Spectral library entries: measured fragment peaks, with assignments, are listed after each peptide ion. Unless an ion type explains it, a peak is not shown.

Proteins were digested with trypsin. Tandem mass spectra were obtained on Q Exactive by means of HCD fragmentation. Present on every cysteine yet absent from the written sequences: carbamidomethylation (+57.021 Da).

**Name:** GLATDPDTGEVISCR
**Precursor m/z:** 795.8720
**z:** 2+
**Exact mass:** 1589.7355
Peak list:
143.117 [0.28] [a(2)]
145.096 [0.04] [int. AT-CO]
155.081 [0.05] [int. AT-H2O]
158.092 [0.03] [y(1)-NH3]
171.112 [0.32] [b(2)]
173.091 [0.06] [int. AT]
173.127 [0.03] [int. IS-CO]
175.118 [0.08] [y(1)]
187.070 [0.03] [int. GE]
201.122 [0.08] [int. IS]
213.086 [0.04] [int. DP]
217.080 [0.03] [int. TD]
242.149 [0.25] [b(3)]
270.107 [0.14] [int. ATD-H2O]
286.138 [0.03] [int. GEV]
288.117 [0.09] [int. ATD]
314.132 [0.03] [int. TDP]
325.185 [0.06] [b(4)-H2O]
335.145 [0.03] [y(2)]
343.196 [0.10] [b(4)]
422.177 [0.13] [y(3)]
430.226 [0.03] [a(5)]
440.211 [0.16] [b(5)-H2O]
458.222 [0.11] [b(5)]
535.265 [0.11] [y(4)]
558.258 [0.10] [y(10)-H2O^2+]
567.263 [0.45] [y(10)^2+]
624.779 [0.06] [y(11)^2+]
634.333 [0.10] [y(5)]
701.814 [0.04] [y(13)-H2O^2+]
763.372 [0.04] [y(6)]
786.868 [0.08] [p-H2O^2+]
820.394 [0.17] [y(7)]
921.439 [0.18] [y(8)]
1036.463 [0.08] [y(9)]
1115.507 [0.04] [y(10)-H2O]
1133.520 [1.00] [y(10)]
1248.545 [0.21] [y(11)]
1349.592 [0.10] [y(12)]
1420.622 [0.04] [y(13)]
$$$$
Chance of being right: 0.99